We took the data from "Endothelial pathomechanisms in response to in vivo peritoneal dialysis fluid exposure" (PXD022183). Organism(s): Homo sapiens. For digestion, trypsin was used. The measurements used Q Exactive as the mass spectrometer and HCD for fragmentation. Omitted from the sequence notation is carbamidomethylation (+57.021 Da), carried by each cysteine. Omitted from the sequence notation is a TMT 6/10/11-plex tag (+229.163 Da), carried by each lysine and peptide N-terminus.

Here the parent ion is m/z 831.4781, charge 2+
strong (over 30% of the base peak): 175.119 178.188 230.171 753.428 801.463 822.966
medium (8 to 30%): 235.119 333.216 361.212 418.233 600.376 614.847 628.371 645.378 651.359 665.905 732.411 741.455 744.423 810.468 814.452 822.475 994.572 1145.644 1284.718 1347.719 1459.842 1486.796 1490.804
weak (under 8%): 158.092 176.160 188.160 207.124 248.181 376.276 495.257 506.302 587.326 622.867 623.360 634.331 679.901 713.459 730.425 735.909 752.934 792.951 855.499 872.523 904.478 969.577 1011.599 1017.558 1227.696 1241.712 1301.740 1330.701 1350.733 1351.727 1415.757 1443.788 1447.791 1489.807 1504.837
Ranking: {"MGPLINRPHLER": "confident, 99%"}
Calculated mass: 1660.9398 Da
Intensity explained: 58%
Protein's organism: Homo sapiens
Precursor neutral mass: 1660.942 Da
Ions assigned:
| m/z | ion |
|---|---|
| 822.966 | p-NH3++ |
| 230.171 | intact tag |
| 175.119 | y1 |
| 361.212 | b1 |
| 651.359 | y5 |
| 628.371 | b4 |
| 418.233 | b2 |
| 333.216 | a1 |
| 235.119 | internal PH |
| 1284.718 | y11-NH3 |
| 741.455 | b5 |
| 744.423 | b11++ |
| 600.376 | a4 |
| 994.572 | b7-NH3 |
| 614.847 | b9-NH3++ |
| 822.475 | p-H2O++ |
| 735.909 | b11-NH3++ |
| 1011.599 | b7 |
| 713.459 | a5 |
| 623.360 | b9++ |
| 622.867 | y10++ |
| 855.499 | b6 |
| 207.124 | internal PH-CO |
| 506.302 | b7++ |
| 1227.696 | b9-H2O |
| 679.901 | b10++ |
| 1301.740 | y11 |
| 634.331 | y5-NH3 |
| 158.092 | y1-NH3 |
| 904.478 | y7-NH3 |
| 1017.558 | y8-NH3 |